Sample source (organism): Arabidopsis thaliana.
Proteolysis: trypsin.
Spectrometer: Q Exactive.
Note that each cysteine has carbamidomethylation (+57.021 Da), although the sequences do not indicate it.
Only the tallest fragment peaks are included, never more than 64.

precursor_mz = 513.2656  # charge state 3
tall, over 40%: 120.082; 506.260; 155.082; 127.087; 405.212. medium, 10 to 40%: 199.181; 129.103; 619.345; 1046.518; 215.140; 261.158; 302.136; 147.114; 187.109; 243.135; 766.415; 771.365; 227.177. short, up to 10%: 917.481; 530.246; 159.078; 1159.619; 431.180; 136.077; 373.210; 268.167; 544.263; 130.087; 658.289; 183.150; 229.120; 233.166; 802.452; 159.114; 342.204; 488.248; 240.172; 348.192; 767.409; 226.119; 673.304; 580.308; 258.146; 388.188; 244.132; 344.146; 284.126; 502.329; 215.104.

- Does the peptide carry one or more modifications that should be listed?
  Negative.

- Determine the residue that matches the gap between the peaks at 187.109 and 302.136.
  gap=115.027; residue=aspartate (D); residue mass=115.027

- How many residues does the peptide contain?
  It contains 14 residues.

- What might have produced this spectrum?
  VSDVELEFLTGSNK, 99%

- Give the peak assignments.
  120.082 → imm F
129.103 → y1-H2O
130.087 → y1-NH3
147.114 → y1
159.078 → internal-TG
159.114 → a2
187.109 → b2
215.104 → internal-DV
215.140 → internal-LT
229.120 → internal-VE
243.135 → internal-EL
244.132 → y2-NH3
261.158 → y2
284.126 → b3-H2O
302.136 → b3
342.204 → internal-VEL
344.146 → internal-DVE
348.192 → y3
388.188 → y4-NH3
405.212 → y4
431.180 → internal-SDVE
488.248 → y5-H2O
506.260 → y5
530.246 → b5
619.345 → y6
766.415 → y7

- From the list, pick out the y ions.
  y1, y2, y3, y4, y5, y6 and y7.